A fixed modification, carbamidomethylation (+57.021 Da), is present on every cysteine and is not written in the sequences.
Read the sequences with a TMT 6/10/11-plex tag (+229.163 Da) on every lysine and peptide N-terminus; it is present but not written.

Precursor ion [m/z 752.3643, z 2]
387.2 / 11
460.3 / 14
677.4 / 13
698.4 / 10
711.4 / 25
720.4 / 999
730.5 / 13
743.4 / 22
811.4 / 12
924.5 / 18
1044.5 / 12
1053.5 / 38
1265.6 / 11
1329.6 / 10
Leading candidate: TETSYLEM(ox)ER, probability 90%
Modifications: oxidation on M8 | Molecular formula: C60[13C]4H103N14[15N]O24S | Share of listed intensity explained: 10% | From protein: Histone-lysine N-methyltransferase SETD2 (SETD2, Q9BYW2) | Residues: 497-506 | Neutral mass: 1502.714 Da
Peak annotations: {"y8": 1044.5, "b2 +TE": 460.3, "b5 +TSY": 811.4, "b6 +L": 924.5, "b7 +E": 1053.5, "b9 +M(ox)E": 1329.6, "p-H2O 2+": 743.4}

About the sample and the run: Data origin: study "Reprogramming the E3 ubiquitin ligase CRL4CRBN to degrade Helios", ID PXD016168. Sample from Homo sapiens. Recorded for this sample: run type: fraction series; strain: Jurkat; material: cells; health: T-cell acute lymphoblastic leukemia cell line; time: 4 hours; tmt channels: vehicle (DMSO) x3, ALV1 1 µM, ALV2 1 µM; fraction: 6. Cleavage enzyme: trypsin. Instrument: Orbitrap Fusion Lumos (fragmentation by CID). Fragments were measured at unit resolution, so match them within 0.5 m/z.